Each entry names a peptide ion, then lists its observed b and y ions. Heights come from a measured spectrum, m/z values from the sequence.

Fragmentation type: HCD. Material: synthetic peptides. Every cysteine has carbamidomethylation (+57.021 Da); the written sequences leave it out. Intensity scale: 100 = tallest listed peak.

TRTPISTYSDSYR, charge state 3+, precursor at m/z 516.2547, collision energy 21
175.12 : 0.8 "y1"
228.63 : 4.0 "b4++"
258.16 : 0.6 "b2"
285.17 : 3.2 "b5++"
314.14 : 5.9 "y5++"
328.69 : 7.7 "b6++"
338.18 : 2.7 "y2"
359.20 : 2.6 "b3"
379.21 : 9.2 "b7++"
395.67 : 19.7 "y6++"
425.21 : 11.6 "y3"
446.20 : 10.2 "y7++"
456.26 : 0.9 "b4"
460.75 : 7.6 "b8++"
489.71 : 3.8 "y8++"
540.24 : 28.3 "y4"
569.34 : 26.3 "b5"
627.27 : 100.0 "y5"
645.30 : 0.5 "y11++"
656.37 : 19.3 "b6"
757.42 : 37.1 "b7"
790.34 : 34.8 "y6"
891.38 : 8.1 "y7"
920.48 : 7.2 "b8"
978.42 : 12.5 "y8"

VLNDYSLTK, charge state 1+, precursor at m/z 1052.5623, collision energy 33
147.11 : 21.0 "y1"
213.16 : 59.6 "b2"
248.16 : 65.6 "y2"
327.20 : 20.2 "b3"
361.24 : 34.1 "y3"
442.23 : 70.4 "b4"
448.28 : 100.0 "y4"
611.34 : 74.5 "y5"
692.33 : 23.3 "b6"
726.37 : 14.4 "y6"
805.41 : 10.8 "b7"
840.41 : 37.2 "y7"

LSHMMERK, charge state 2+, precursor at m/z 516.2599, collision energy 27
147.11 : 33.3 "y1"
201.12 : 4.5 "b2"
303.21 : 5.5 "y2"
338.18 : 21.0 "b3"
416.20 : 100.0 "y6++"
443.21 : 7.9 "b7++"
459.72 : 58.8 "y7++"
469.22 : 4.5 "b4"
563.30 : 24.1 "y4"
694.34 : 37.3 "y5"
831.40 : 5.7 "y6"

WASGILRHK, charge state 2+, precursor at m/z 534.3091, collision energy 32
147.11 : 8.3 "y1"
258.12 : 25.9 "b2"
284.17 : 5.1 "y2"
333.72 : 1.0 "y5++"
345.16 : 6.4 "b3"
362.23 : 1.7 "y6++"
402.18 : 1.5 "b4"
405.75 : 16.1 "y7++"
440.27 : 6.5 "y3"
441.27 : 13.1 "y8++"
461.26 : 2.5 "b8++"
515.26 : 2.0 "b5"
553.36 : 16.8 "y4"
666.44 : 5.8 "y5"
723.46 : 22.9 "y6"
784.45 : 6.1 "b7"
810.49 : 100.0 "y7"
881.53 : 44.0 "y8"
921.51 : 5.0 "b8"

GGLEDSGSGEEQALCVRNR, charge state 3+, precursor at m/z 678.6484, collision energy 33
175.12 : 8.7 "y1"
228.13 : 19.9 "b3"
289.16 : 3.6 "y2"
352.68 : 1.8 "y5++"
357.18 : 7.1 "b4"
444.75 : 3.2 "y7++"
508.77 : 10.1 "y8++"
573.30 : 15.4 "y9++"
637.82 : 4.8 "y10++"
666.33 : 34.9 "y11++"
709.84 : 19.3 "y12++"
738.35 : 56.8 "y13++"
781.87 : 96.1 "y14++"
839.38 : 100.0 "y15++"
903.91 : 55.0 "y16++"
960.45 : 2.8 "y17++"

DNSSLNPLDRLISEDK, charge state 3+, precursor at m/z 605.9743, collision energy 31
147.11 : 16.6 "y1"
230.08 : 36.2 "b2"
262.14 : 23.0 "y2"
317.11 : 6.2 "b3"
391.18 : 2.6 "y3"
404.14 : 1.1 "b4"
430.75 : 2.9 "y7++"
478.21 : 17.7 "y4"
488.26 : 3.3 "y8++"
517.23 : 0.7 "b5"
544.80 : 2.4 "y9++"
591.30 : 3.9 "y5"
593.33 : 100.0 "y10++"
650.35 : 70.8 "y11++"
704.38 : 1.7 "y6"
706.89 : 48.8 "y12++"
750.41 : 47.4 "y13++"
793.92 : 65.6 "y14++"
835.41 : 1.3 "b15++"
850.94 : 0.8 "y15++"
860.48 : 6.7 "y7"
975.51 : 3.2 "y8"
1088.59 : 1.8 "y9"
1185.65 : 12.7 "y10"
1299.69 : 2.5 "y11"

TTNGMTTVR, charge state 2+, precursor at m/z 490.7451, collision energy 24
175.12 : 7.6 "y1"
203.10 : 44.6 "b2"
274.19 : 2.7 "y2"
304.17 : 2.4 "y5++"
317.15 : 2.5 "b3"
374.17 : 3.7 "b4"
375.24 : 6.4 "y3"
389.70 : 7.3 "y7++"
440.22 : 8.0 "y8++"
476.28 : 29.3 "y4"
607.32 : 11.1 "y5"
664.34 : 42.9 "y6"
778.39 : 100.0 "y7"
879.44 : 4.1 "y8"

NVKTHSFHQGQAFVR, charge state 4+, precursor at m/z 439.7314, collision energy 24
175.12 : 15.9 "y1"
211.13 : 4.3 "y3++"
214.12 : 13.5 "b2"
246.65 : 6.0 "y4++"
274.19 : 32.3 "y2"
290.66 : 13.7 "b5++"
317.83 : 5.6 "b8+++"
360.52 : 12.7 "b9+++"
379.52 : 32.4 "b10+++"
403.22 : 18.3 "y7++"
421.26 : 56.8 "y3"
422.21 : 68.7 "b11+++"
445.89 : 21.4 "b12+++"
471.75 : 12.5 "y8++"
472.24 : 19.8 "y12+++"
476.24 : 36.2 "b8++"
492.29 : 80.9 "y4"
514.94 : 100.0 "y13+++"
540.27 : 9.6 "b9++"
545.28 : 16.6 "y9++"
547.96 : 51.0 "y14+++"
568.78 : 18.6 "b10++"
588.80 : 39.0 "y10++"
620.35 : 14.6 "y5"
632.81 : 27.6 "b11++"
668.33 : 16.2 "b12++"
677.37 : 19.4 "y6"

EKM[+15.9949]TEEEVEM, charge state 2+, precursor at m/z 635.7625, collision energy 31
150.06 : 100.0 "y1"
258.14 : 5.3 "b2"
279.10 : 33.2 "y2"
405.18 : 9.2 "b3"
447.18 : 16.3 "b7++"
496.72 : 4.8 "b8++"
506.23 : 5.1 "b4"
561.24 : 2.2 "b9++"
764.31 : 13.0 "b6"
893.36 : 51.5 "b7"
992.42 : 33.0 "b8"
1121.47 : 13.3 "b9"

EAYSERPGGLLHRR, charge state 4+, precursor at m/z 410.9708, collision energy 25
175.12 : 1.7 "y1"
201.09 : 0.7 "b2"
234.64 : 0.5 "y3++"
291.19 : 0.2 "y4++"
302.52 : 0.8 "y8+++"
331.22 : 0.2 "y2"
354.55 : 6.1 "y9+++"
376.24 : 0.3 "y6++"
397.57 : 16.1 "y10+++"
404.75 : 1.1 "y7++"
426.58 : 100.0 "y11+++"
453.28 : 6.8 "y8++"
468.28 : 0.4 "y3"
480.93 : 45.4 "y12+++"
504.61 : 6.2 "y13+++"
581.36 : 0.1 "y4"
595.85 : 0.1 "y10++"
639.36 : 0.3 "y11++"

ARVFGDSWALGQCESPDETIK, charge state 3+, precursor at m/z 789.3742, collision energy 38
147.11 : 43.9 "y1"
260.20 : 12.2 "y2"
361.24 : 18.7 "y3"
395.20 : 20.5 "y7++"
474.28 : 7.1 "b4"
490.29 : 28.1 "y4"
605.31 : 9.5 "y5"
646.33 : 87.6 "b6"
702.37 : 65.1 "y6"
733.36 : 55.5 "b7"
789.40 : 100.0 "y7"
918.44 : 23.5 "y8"
919.44 : 49.1 "b8"
990.48 : 79.8 "b9"
1078.47 : 20.3 "y9"
1103.56 : 10.7 "b10"
1160.58 : 19.5 "b11"
1263.55 : 22.5 "y11"

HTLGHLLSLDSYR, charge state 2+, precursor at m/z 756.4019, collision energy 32
175.12 : 32.1 "y1"
239.11 : 100.0 "b2"
352.20 : 9.1 "b3"
409.22 : 16.6 "b4"
425.21 : 67.9 "y3"
540.24 : 12.3 "y4"
544.30 : 5.2 "b10++"
546.28 : 14.5 "b5"
552.30 : 12.0 "y9++"
580.81 : 10.8 "y10++"
637.35 : 17.1 "y11++"
653.33 : 14.5 "y5"
659.36 : 14.2 "b6"
669.35 : 9.2 "b12++"
687.87 : 32.1 "y12++"
740.36 : 48.3 "y6"
772.45 : 11.8 "b7"
853.44 : 63.5 "y7"
966.53 : 55.2 "y8"
1087.59 : 14.4 "b10"
1103.58 : 28.9 "y9"
1160.61 : 88.8 "y10"
1273.69 : 90.9 "y11"
1374.74 : 33.4 "y12"